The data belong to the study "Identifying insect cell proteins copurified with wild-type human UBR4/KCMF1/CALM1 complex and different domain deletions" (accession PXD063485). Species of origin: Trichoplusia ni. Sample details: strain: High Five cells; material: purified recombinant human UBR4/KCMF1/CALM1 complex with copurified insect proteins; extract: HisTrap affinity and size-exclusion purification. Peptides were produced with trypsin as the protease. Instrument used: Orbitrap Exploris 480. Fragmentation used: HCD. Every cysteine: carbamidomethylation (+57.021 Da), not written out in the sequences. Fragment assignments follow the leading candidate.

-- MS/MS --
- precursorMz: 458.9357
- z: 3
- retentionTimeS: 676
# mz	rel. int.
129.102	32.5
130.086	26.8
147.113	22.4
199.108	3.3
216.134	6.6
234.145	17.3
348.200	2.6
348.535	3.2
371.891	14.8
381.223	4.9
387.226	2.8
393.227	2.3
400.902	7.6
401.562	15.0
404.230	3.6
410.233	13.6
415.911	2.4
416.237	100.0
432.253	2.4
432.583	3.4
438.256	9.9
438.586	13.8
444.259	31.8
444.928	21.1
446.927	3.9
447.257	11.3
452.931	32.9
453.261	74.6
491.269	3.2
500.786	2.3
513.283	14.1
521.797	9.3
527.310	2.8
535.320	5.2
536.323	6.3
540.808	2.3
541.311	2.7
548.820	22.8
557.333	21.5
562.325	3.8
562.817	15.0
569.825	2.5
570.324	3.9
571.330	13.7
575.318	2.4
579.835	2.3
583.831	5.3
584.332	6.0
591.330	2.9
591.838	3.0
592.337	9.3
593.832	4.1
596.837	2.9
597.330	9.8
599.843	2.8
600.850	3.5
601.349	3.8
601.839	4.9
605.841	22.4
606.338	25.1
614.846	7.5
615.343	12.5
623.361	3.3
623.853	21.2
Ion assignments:
* 147.11 = y1 +K
* 234.15 = y2 +S
* 393.23 = b7^2
* 521.80 = b10^2 +TVG
* 571.33 = b11^2 +V
* 614.85 = b12^2 +S
* 129.10 = y1-H2O
* 130.09 = y1-NH3
* 216.13 = y2-H2O
* 513.28 = b10-NH3^2
* 562.33 = b11-H2O^2
* 562.82 = b11-NH3^2
* 605.84 = b12-H2O^2
* 606.34 = b12-NH3^2
* 452.93 = precursor-H2O^3
* 453.26 = precursor-NH3^3
Sequence: TTGRRGRTVGVSK, 90%
Mods: none
Precursor error: +0.1 ppm
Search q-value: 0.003
Organism: Trichoplusia ni
Stretches of unproven order: T1-R7, T8-G10